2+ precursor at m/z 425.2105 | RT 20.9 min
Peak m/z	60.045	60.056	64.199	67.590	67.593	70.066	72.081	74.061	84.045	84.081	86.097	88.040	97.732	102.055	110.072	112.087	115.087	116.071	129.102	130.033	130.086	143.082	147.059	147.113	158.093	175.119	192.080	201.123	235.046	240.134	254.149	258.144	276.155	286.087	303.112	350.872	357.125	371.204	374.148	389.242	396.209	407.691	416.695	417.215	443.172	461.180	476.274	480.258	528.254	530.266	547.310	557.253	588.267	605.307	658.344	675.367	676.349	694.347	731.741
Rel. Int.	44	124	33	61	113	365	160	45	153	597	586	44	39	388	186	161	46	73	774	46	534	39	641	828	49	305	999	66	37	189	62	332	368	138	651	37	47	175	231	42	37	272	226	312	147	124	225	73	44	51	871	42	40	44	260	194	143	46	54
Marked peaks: 147.113 y1 | 276.155 y2 | 389.242 y3 | 476.274 y4 | 547.310 y5 | 675.367 y6 | 303.112 b2 | 374.148 b3 | 461.180 b4 | 129.102 y1-H2O | 130.086 y1-NH3 | 258.144 y2-H2O | 658.344 y6-NH3 | 286.087 b2-NH3 | 357.125 b3-NH3 | 443.172 b4-H2O | 147.059 a1 | 416.695 prec-NH3++ | 201.123 internal-SI | 60.045 immonium S | 84.045 immonium E-H2O | 84.081 immonium K-NH3 | 86.097 immonium L/I | 102.055 immonium E
Leading candidate: (+43.01)-MQASIEK
Estimated confidence: 0.85
Also possible: anything else (0.15)
Modifications: carbamylation on the N-terminus; Elemental formula: C34H60N10O13S; Monoisotopic mass: 848.4062 Da; Precursor error: +0.3 ppm; Backbone bonds with an ion: 6 of 6; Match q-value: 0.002; Protein match: Nucleophosmin (NPM1, P06748); Residues: 251-257; Species: Homo sapiens; Order taken from the database: none

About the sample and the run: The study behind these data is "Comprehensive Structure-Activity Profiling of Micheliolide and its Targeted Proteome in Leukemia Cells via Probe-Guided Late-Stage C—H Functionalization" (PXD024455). The origin of the sample is Homo sapiens. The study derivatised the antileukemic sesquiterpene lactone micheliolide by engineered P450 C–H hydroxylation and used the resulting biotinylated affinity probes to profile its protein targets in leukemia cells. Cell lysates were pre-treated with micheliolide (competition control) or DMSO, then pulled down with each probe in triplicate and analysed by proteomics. Sample conditions: strain: M9-ENL1; material: cell lysate; extract: neutravidin pull-down with biotinylated micheliolide probe. Digestion was done with trypsin. Fragmentation by HCD; spectra measured on Q Exactive Plus.